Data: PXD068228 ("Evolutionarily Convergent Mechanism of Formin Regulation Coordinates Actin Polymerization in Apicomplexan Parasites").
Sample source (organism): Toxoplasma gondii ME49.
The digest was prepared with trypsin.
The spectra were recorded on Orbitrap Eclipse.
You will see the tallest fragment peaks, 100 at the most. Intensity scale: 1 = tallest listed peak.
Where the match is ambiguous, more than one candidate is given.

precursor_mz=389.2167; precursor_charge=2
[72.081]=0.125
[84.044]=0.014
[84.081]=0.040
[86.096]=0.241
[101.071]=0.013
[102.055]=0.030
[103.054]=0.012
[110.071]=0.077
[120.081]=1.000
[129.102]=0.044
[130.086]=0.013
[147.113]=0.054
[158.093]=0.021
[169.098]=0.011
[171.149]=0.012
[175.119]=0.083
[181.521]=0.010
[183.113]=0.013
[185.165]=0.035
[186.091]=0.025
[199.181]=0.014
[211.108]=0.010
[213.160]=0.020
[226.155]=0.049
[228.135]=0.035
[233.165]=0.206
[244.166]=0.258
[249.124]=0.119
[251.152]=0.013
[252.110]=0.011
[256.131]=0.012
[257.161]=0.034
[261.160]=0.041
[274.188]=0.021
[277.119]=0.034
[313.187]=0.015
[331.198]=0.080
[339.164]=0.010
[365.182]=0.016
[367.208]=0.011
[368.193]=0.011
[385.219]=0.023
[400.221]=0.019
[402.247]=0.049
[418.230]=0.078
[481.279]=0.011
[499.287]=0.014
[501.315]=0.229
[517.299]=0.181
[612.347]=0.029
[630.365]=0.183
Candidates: {"FIDGGLR": "80%"}
Marked peaks:
* 175.119 = y1
* 402.247 = y4
* 630.365 = y6
* 261.160 = b2
* 158.093 = y1-NH3
* 385.219 = y4-NH3
* 612.347 = y6-H2O
* 233.165 = a2
* 228.135 = int GGL
* 86.096 = L/I immonium
* 120.081 = F immonium